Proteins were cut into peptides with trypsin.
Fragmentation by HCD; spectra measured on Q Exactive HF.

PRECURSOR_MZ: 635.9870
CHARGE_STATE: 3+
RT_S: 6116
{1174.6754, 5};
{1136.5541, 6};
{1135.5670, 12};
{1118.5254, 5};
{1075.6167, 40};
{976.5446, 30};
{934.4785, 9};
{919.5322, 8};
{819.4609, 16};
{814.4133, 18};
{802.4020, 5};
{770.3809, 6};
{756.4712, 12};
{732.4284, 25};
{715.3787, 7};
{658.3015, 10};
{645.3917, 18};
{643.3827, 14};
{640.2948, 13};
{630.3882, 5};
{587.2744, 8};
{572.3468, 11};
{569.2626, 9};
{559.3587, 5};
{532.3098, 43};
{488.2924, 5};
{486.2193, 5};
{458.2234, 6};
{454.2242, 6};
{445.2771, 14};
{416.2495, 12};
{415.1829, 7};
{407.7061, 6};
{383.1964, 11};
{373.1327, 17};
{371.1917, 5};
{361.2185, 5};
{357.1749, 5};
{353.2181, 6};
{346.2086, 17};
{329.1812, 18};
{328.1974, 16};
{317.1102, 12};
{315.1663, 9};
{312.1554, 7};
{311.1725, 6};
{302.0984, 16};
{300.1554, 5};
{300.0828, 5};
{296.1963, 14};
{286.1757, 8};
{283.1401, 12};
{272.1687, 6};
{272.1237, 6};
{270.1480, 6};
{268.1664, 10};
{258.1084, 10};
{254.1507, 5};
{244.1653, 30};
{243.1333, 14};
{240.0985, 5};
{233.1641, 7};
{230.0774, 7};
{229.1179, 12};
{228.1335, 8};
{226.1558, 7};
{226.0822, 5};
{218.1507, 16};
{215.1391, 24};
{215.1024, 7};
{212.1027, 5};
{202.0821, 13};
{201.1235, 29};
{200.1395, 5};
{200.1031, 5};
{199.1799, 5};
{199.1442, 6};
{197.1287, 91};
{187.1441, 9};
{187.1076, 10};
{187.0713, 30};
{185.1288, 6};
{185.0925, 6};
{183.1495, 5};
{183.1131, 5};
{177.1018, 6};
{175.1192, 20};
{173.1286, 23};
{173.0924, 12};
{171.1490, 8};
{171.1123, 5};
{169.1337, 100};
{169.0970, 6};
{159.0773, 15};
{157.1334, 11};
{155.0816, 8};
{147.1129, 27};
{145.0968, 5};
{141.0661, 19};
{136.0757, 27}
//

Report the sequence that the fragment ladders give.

In neutral form, the 3+ precursor at m/z 635.9870 has a mass of 1904.939 Da.

Stepping through the y ions from the C-terminus, beginning from water plus a proton (19.018):
y1 147.1129: +128.0951 = K
y2 218.1507: +71.0378 = A
y3 346.2086: +128.0579 = Q
y4 445.2771: +99.0685 = V
y5 532.3098: +87.0327 = S
y6 645.3917: +113.0819 = L/I
y7 732.4284: +87.0367 = S
y8 819.4609: +87.0325 = S
y9 934.4785: +115.0176 = D
y11 1135.5670: +201.0885 = maybe N + S; order not shown
From: last y ion; to: whole peptide (MH+); difference: 770.38 = an unread stretch

We read the b series from the N-terminus, starting from a proton (1.007):
b? 187.0713: +186.0640 = maybe W, or A + D, or E + G; order not shown
b? 258.1084: +71.0371 = A
b? 373.1327: +115.0243 = D
b? 486.2193: +113.0866 = L/I
b? 587.2744: +101.0551 = T
b? 658.3015: +71.0271 = A

Joining the ladders at b 658.3015 and y 1135.5670: 113.09 = L/I

Combined: [186.0640]ADLTAL[201.0885]DSSLSVQAK. These steps give only the mass of each gap. L stands for leucine or isoleucine, which have the same mass.

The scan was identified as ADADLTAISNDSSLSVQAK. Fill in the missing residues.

AD accounts for the 186.0640 gap (calc. 186.064).
SN accounts for the 201.0885 gap (calc. 201.075).
Total: 1904.933 Da calculated, 1904.939 Da from the precursor.

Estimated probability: 99%
Annotated peaks:
ion	m/z
y_1	147.11
a_2	159.08
b_2	187.07
y_2-H2O	200.14
y_2-NH3	201.12
y_2	218.15
b_3-H2O	240.10
b_3	258.11
internal LTA-H2O	268.17
internal LTA	286.18
internal ADL	300.16
internal DAD	302.10
internal ISN	315.17
internal SND	317.11
y_3-H2O	328.20
y_3-NH3	329.18
y_3	346.21
b_4	373.13
internal DADL	415.18
y_4	445.28
a_5	458.22
b_5	486.22
y_5	532.31
b_6-H2O	569.26
b_6	587.27
b_7-H2O	640.29
y_6	645.39
b_7	658.30
y_7	732.43
y_8	819.46
y_9	934.48
y_11-NH3	1118.53
y_11	1135.57